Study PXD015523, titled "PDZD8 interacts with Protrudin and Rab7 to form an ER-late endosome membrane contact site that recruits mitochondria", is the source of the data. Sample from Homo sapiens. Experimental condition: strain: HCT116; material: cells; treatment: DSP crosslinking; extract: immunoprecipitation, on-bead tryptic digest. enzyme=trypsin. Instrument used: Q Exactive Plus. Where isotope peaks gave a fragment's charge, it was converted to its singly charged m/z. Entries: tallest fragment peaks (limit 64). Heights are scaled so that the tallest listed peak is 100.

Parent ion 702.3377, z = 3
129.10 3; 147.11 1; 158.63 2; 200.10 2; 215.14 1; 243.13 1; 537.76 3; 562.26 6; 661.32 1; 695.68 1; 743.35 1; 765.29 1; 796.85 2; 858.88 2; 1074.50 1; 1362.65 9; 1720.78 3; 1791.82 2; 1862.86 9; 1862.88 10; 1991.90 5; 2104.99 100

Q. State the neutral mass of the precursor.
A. The value is 2103.991 Da, the product of (m/z − 1.00728) and 3.

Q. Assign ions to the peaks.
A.
147.11,y1
1362.65,y10
796.85,y12(2+)
1720.78,y13
1791.82,y14
1862.88,y15
1991.90,y16
243.13,b2
743.35,b7
858.88,b14(2+)
129.10,y1-H2O
215.14,a2
2104.99,prec

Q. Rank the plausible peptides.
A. LEAAKDDYRVHC[Carbamidomethyl]EELEK
Reliability: high

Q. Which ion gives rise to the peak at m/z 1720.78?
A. m/z 1720.78 is y13: the last 13 residues (KDDYRVHCEELEK), charge 1+.

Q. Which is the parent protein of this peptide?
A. Protein Hook homolog 1 (HOOK1, Q9UJC3), residues 264 to 280.